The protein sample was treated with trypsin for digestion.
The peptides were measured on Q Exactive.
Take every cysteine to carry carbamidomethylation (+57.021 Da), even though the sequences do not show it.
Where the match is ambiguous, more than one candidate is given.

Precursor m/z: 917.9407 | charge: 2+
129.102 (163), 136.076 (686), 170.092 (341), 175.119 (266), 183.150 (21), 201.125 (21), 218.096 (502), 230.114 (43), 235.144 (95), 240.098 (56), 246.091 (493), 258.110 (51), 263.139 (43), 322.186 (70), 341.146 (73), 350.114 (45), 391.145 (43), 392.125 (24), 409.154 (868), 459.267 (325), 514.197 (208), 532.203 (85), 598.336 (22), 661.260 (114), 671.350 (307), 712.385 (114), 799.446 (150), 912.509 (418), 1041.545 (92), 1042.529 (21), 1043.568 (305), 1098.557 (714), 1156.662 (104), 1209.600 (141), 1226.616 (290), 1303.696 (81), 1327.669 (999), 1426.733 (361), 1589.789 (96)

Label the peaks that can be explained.
m/z 136.076: Imm-Y
m/z 175.119: y1
m/z 201.125: int. VT
m/z 218.096: a2
m/z 230.114: int. TQ
m/z 235.144: int. YV-CO
m/z 246.091: b2
m/z 263.139: int. YV
m/z 322.186: y2
m/z 391.145: b3-H2O
m/z 392.125: b3-NH3
m/z 409.154: b3
m/z 598.336: y4
m/z 712.385: y5
m/z 1041.545: y8
m/z 1098.557: y9
m/z 1209.600: y10-NH3
m/z 1226.616: y10
m/z 1327.669: y11
m/z 1426.733: y12
m/z 1589.789: y13

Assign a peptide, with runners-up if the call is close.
{"NMYVTQGESLNYLFR": "very high, 99%"}

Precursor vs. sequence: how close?
Compared with the calculated m/z (917.9433), the error amounts to -2.8 ppm.

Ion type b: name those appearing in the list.
b2 and b3.

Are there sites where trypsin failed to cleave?
It has none.

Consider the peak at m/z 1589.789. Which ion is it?
What appears at m/z 1589.789 is y13, namely the last 13 residues (YVTQGESLNYLFR), charge 1+.